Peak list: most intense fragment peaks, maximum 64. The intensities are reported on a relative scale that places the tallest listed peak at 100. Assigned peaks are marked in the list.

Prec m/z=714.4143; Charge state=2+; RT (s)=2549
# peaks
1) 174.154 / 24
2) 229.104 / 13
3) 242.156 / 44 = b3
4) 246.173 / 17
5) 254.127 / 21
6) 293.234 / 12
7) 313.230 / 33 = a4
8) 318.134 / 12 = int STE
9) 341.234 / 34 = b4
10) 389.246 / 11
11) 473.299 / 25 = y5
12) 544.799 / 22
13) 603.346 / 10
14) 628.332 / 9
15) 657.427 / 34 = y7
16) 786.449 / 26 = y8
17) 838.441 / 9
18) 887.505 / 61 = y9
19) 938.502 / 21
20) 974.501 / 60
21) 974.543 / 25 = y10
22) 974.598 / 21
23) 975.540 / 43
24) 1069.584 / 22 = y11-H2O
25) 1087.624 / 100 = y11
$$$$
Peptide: AAVVISTELAGLGAR (confident)
PTMs: none; Molecular formula: C62H110N18O20; Error: -0.2 ppm; Bonds covered: 7 of 14; Order not fixed by the main ion series: A1-V3, L9-A10, G11-R15

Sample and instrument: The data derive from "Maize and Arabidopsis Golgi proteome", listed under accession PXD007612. Species listed for the study: Arabidopsis thaliana and Zea mays. Digested with trypsin. The mass spectrometer used for acquisition was TripleTOF 5600.